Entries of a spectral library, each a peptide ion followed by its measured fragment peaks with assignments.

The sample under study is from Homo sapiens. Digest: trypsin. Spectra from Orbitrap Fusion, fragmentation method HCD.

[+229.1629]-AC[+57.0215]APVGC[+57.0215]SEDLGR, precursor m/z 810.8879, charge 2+
1. ion 173.461: 45
2. ion 175.119: 13 y1
3. ion 230.170: 58 intact tag
4. ion 248.181: 100
5. ion 273.213: 8 a1
6. ion 301.207: 15 b1
7. ion 301.243: 13
8. ion 329.238: 18
9. ion 345.224: 45 y3
10. ion 447.313: 7
11. ion 460.252: 9 y4
12. ion 461.238: 25 b2
13. ion 504.281: 13 a3
14. ion 532.275: 24 b3
15. ion 558.346: 10
16. ion 584.361: 7
17. ion 634.865: 12
18. ion 669.897: 14
19. ion 670.400: 19
20. ion 683.896: 10
21. ion 684.398: 21
22. ion 686.407: 12
23. ion 728.396: 18 b5
24. ion 732.384: 12
25. ion 743.934: 9
26. ion 757.932: 16
27. ion 762.421: 23
28. ion 765.384: 8
29. ion 766.937: 7
30. ion 767.439: 12
31. ion 771.424: 14
32. ion 777.351: 7
33. ion 785.412: 8 b6
34. ion 796.446: 8
35. ion 801.445: 10
36. ion 801.951: 19
37. ion 802.382: 8
38. ion 823.464: 12
39. ion 890.442: 13
40. ion 893.380: 7 y8
41. ion 933.503: 10
42. ion 934.506: 11
43. ion 937.506: 8
44. ion 940.496: 10
45. ion 1021.543: 13
46. ion 1089.500: 27 y10
47. ion 1160.540: 12 y11
48. ion 1276.550: 32 b10
49. ion 1290.663: 8
50. ion 1291.666: 20
51. ion 1320.565: 16 y12
52. ion 1371.717: 7
53. ion 1372.732: 17
54. ion 1390.723: 7
55. ion 1391.599: 8
56. ion 1446.642: 7 b12
57. ion 1460.775: 12
58. ion 1461.772: 29
59. ion 1462.627: 15
60. ion 1463.612: 37
61. ion 1463.801: 12
62. ion 1465.644: 12
63. ion 1465.795: 9
64. ion 1466.622: 15
Chance of being right: 0.99

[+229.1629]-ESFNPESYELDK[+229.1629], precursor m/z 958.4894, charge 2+
1. ion 106.498: 11
2. ion 106.503: 5
3. ion 106.554: 10
4. ion 106.558: 4
5. ion 106.610: 6
6. ion 173.149: 5
7. ion 173.453: 28
8. ion 173.462: 47
9. ion 175.119: 5
10. ion 188.159: 4
11. ion 230.170: 79 intact tag
12. ion 248.181: 11
13. ion 331.218: 13 a1
14. ion 359.212: 33 b1
15. ion 376.275: 100 y1
16. ion 409.219: 3
17. ion 418.250: 7 a2
18. ion 446.244: 21 b2
19. ion 491.302: 22 y2
20. ion 565.318: 16 a3
21. ion 593.313: 27 b3
22. ion 604.387: 20 y3
23. ion 657.451: 5
24. ion 679.360: 21 a4
25. ion 707.357: 89 b4
26. ion 733.430: 18 y4
27. ion 755.443: 4
28. ion 896.493: 16 y5
29. ion 905.462: 4 a6
30. ion 906.459: 4 a6+i
31. ion 933.451: 27 b6
32. ion 943.998: 3
33. ion 949.482: 23 precursor-18^2
34. ion 949.979: 50 precursor-17^2
35. ion 953.496: 4
36. ion 983.524: 25 y6
37. ion 992.497: 5
38. ion 1002.472: 4 b7-18
39. ion 1020.482: 13 b7
40. ion 1052.499: 5
41. ion 1060.552: 4
42. ion 1112.565: 6 y7
43. ion 1155.562: 5
44. ion 1165.533: 5 b8-18
45. ion 1183.544: 8 b8
46. ion 1191.607: 4 y8-18
47. ion 1209.619: 70 y8
48. ion 1284.589: 4 a9
49. ion 1306.645: 5 y9-17
50. ion 1312.591: 22 b9
51. ion 1323.665: 19 y9
52. ion 1360.188: 3
53. ion 1425.668: 6 b10
54. ion 1426.671: 8 b10+i
55. ion 1470.728: 8 y10
56. ion 1540.702: 40 b11
57. ion 1557.753: 14 y11
58. ion 1558.749: 20 y11+i
59. ion 1559.724: 11
60. ion 1686.803: 9
61. ion 1740.816: 6
62. ion 1741.816: 8
63. ion 1757.850: 14
64. ion 1758.845: 34
Chance of being right: 0.99

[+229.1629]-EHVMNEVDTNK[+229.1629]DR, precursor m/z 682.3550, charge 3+
1. ion 110.071: 14 imm. H
2. ion 156.123: 6
3. ion 158.136: 5
4. ion 173.460: 23
5. ion 175.119: 50 y1
6. ion 176.159: 6
7. ion 230.170: 44 intact tag
8. ion 237.134: 6 internal HV
9. ion 248.181: 21
10. ion 298.173: 9 b3^2
11. ion 331.217: 11 a1
12. ion 359.213: 26 b1
13. ion 376.276: 12
14. ion 420.715: 13 b5^2
15. ion 431.750: 100 y5^2
16. ion 468.276: 7 a2
17. ion 471.740: 5
18. ion 485.235: 29 b6^2
19. ion 495.285: 8
20. ion 496.271: 38 b2
21. ion 538.798: 20 y7^2
22. ion 559.805: 8
23. ion 595.340: 24 b3
24. ion 632.343: 7
25. ion 659.024: 8
26. ion 660.842: 6
27. ion 666.731: 6
28. ion 667.680: 9
29. ion 673.869: 8
30. ion 674.360: 8
31. ion 676.352: 17 precursor-18^3
32. ion 676.683: 33 precursor-17^3
33. ion 688.381: 9 internal DTNK[+229.1629]
34. ion 725.862: 19 y10^2
35. ion 726.371: 20
36. ion 733.403: 7
37. ion 775.392: 16 y11^2
38. ion 835.417: 6 y12-17^2
39. ion 840.424: 9 b5
40. ion 843.925: 35 y12^2
41. ion 862.495: 11 y5
42. ion 908.450: 13
43. ion 917.484: 6
44. ion 922.958: 5
45. ion 927.457: 7 b12-17^2
46. ion 935.457: 14
47. ion 935.969: 64 b12^2
48. ion 943.964: 36
49. ion 944.465: 92
50. ion 960.491: 14 y6-17
51. ion 969.462: 14 b6
52. ion 977.531: 12
53. ion 978.519: 6
54. ion 989.473: 7
55. ion 1022.495: 7
56. ion 1068.536: 6 b7
57. ion 1076.588: 6 y7
58. ion 1135.575: 8
59. ion 1183.560: 47 b8
60. ion 1206.619: 10
61. ion 1207.614: 11
62. ion 1319.672: 7 y9
63. ion 1450.714: 11 y10
64. ion 1929.084: 7
Chance of being right: 0.99

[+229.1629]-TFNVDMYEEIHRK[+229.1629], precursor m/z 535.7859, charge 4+
1. ion 104.053: 10 imm. M
2. ion 110.071: 4 imm. H
3. ion 120.081: 7 imm. F
4. ion 136.076: 14 imm. Y
5. ion 149.045: 3
6. ion 167.055: 6
7. ion 169.097: 3
8. ion 173.459: 9
9. ion 215.102: 3 internal VD
10. ion 219.080: 4
11. ion 225.649: 4
12. ion 230.170: 13 intact tag
13. ion 239.095: 3
14. ion 248.181: 3
15. ion 269.171: 3
16. ion 281.051: 5
17. ion 296.668: 4
18. ion 299.061: 44
19. ion 323.691: 6
20. ion 331.218: 17 b1
21. ion 335.222: 3 y3^2
22. ion 359.028: 5
23. ion 367.229: 12
24. ion 376.275: 16 y1
25. ion 391.764: 7 y4^2
26. ion 415.037: 17
27. ion 450.290: 3 a2
28. ion 450.801: 3
29. ion 456.285: 17 y5^2
30. ion 478.286: 35 b2
31. ion 480.285: 3
32. ion 490.319: 4
33. ion 503.108: 8
34. ion 511.802: 4 y6-18^2
35. ion 520.806: 49 y6^2
36. ion 531.566: 3
37. ion 564.335: 9 a3
38. ion 591.329: 4
39. ion 592.329: 100 b3
40. ion 593.826: 4 y7-17^2
41. ion 594.387: 3
42. ion 601.838: 3
43. ion 602.338: 85 y7^2
44. ion 612.384: 6
45. ion 652.411: 4 y3-17
46. ion 659.345: 3 y8-17^2
47. ion 663.406: 3 a4
48. ion 667.858: 64 y8^2
49. ion 691.398: 11 b4
50. ion 716.366: 6 y9-18^2
51. ion 716.864: 10 y9-17^2
52. ion 724.873: 3
53. ion 725.372: 82 y9^2
54. ion 730.366: 4
55. ion 774.905: 7 y10^2
56. ion 779.899: 4
57. ion 789.399: 9 b5-17
58. ion 806.425: 41 b5
59. ion 813.468: 3
60. ion 831.461: 4
61. ion 937.466: 6 b6
62. ion 1177.586: 3
63. ion 1292.612: 4
64. ion 1295.617: 3
Chance of being right: 0.99